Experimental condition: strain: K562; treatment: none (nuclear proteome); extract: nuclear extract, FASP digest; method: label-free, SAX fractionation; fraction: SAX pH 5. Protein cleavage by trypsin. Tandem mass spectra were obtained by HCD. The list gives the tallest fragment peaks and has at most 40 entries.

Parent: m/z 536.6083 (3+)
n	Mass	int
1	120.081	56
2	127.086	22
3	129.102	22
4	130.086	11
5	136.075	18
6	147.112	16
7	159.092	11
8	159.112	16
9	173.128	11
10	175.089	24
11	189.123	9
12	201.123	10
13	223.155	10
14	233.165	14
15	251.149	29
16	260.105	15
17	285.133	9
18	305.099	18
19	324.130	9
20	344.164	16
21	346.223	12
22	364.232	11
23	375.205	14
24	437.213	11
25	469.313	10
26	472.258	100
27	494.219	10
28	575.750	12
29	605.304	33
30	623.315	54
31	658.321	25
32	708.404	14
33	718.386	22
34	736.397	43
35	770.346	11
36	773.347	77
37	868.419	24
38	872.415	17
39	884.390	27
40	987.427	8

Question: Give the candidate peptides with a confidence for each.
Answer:
  HLLN(deam)GSLVDGEPPMK - almost certain

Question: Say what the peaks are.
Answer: 147.112 (y1); 375.205 (y3); 472.258 (y4); 658.321 (y6); 773.347 (y7); 872.415 (y8); 251.149 (b2); 364.232 (b3); 623.315 (b6); 736.397 (b7); 129.102 (y1-18); 130.086 (y1-17); 346.223 (b3-18); 605.304 (b6-18); 718.386 (b7-18); 223.155 (a2); 708.404 (a7); 173.128 (internal SL-28); 201.123 (internal SL)

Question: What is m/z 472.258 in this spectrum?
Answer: The peak at m/z 472.258 belongs to y4, i.e. the last 4 residues (PPMK), charge 1+.

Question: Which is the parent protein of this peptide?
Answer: Chromodomain-helicase-DNA-binding protein 7 (CHD7, Q9P2D1), residues 2496 to 2510.

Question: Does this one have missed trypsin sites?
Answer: None were missed.